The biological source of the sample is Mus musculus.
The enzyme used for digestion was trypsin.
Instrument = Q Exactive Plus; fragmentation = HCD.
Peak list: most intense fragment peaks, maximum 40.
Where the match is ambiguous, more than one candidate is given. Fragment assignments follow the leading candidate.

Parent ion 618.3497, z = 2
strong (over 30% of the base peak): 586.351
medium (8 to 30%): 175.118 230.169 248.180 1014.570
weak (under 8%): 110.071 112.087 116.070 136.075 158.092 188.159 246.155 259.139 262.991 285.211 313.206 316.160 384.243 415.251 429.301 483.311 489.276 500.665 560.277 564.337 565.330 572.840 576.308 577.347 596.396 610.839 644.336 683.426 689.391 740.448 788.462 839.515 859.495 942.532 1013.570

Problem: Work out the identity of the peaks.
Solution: 175.118 -> y1 | 489.276 -> y5 | 576.308 -> y6 | 689.391 -> y7 | 788.462 -> y8 | 859.495 -> y9 | 158.092 -> y1-NH3 | 259.139 -> y2-NH3 | 316.160 -> y3-NH3 | 384.243 -> b2-CH4SO | 483.311 -> b3-CH4SO | 596.396 -> b4-CH4SO | 683.426 -> b5-CH4SO | 740.448 -> b6-CH4SO | 839.515 -> b7-CH4SO | 942.532 -> b8-H2O | 586.351 -> p-CH4SO++ | 112.087 -> immonium R-NH3 | 230.169 -> cleaved tag

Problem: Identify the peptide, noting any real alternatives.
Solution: [TMT6plex]-M[Oxidation]AVISGVGTR - 99%

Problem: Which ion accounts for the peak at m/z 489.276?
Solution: It is y5 at m/z 489.276: the last 5 residues (GVGTR), charge 1+.

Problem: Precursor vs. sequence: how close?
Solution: The calculated m/z equals 618.3526; accordingly, the error equals -4.7 ppm.

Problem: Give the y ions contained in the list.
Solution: y1, y5, y6, y7, y8 and y9.

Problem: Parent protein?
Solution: Elongator complex protein 3 (Elp3, Q9CZX0), residues 518 to 527.